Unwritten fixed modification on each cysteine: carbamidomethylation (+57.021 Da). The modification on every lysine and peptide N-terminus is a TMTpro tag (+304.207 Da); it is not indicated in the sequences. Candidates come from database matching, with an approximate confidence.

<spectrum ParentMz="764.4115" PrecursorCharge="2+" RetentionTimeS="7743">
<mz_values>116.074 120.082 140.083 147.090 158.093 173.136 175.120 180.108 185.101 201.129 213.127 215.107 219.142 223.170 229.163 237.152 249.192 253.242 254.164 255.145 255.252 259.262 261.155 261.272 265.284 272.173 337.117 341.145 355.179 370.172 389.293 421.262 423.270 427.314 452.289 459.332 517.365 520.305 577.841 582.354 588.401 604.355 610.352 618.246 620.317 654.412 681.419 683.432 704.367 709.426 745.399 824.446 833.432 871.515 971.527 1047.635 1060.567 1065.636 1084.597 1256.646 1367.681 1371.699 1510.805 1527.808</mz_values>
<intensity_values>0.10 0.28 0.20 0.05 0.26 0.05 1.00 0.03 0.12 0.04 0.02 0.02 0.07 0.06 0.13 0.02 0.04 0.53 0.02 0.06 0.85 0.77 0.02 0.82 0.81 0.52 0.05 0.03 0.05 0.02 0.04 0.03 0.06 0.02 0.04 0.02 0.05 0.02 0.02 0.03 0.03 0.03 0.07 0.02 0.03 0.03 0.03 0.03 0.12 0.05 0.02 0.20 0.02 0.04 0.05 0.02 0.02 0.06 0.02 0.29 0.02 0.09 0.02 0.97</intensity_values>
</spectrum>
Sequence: FGTVDFLGDPR (confidence 99%)
Modified residues: only the fixed ones
Chemical formula: C64[13C]7H107N15[15N]2O20
Theoretical neutral mass: 1526.8054 Da
Precursor mass error: +2.0 ppm
Explained intensity: 42%
Residues whose order the peaks leave open: G2-T3, G8-D9
Assignments:
m/z 120.082: imm F
m/z 158.093: y1-NH3
m/z 175.120: y1
m/z 254.164: y2-H2O
m/z 255.145: y2-NH3
m/z 272.173: y2
m/z 370.172: y3-NH3
m/z 452.289: b1
m/z 582.354: a3
m/z 610.352: b3
m/z 704.367: y6
m/z 709.426: b4
m/z 824.446: b5
m/z 971.527: b6
m/z 1084.597: b7
m/z 1256.646: b9
m/z 1527.808: prec

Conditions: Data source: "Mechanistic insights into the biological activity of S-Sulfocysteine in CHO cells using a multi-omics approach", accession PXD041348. Sample source (organism): Cricetulus griseus. Conditions of this sample: run type: fraction series; strain: CHO-K1 GS; material: cells; extract: tryptic peptides, high pH reversed-phase fraction; fraction: fraction 3. The proteins were cleaved with trypsin. Data acquired on timsTOF Pro.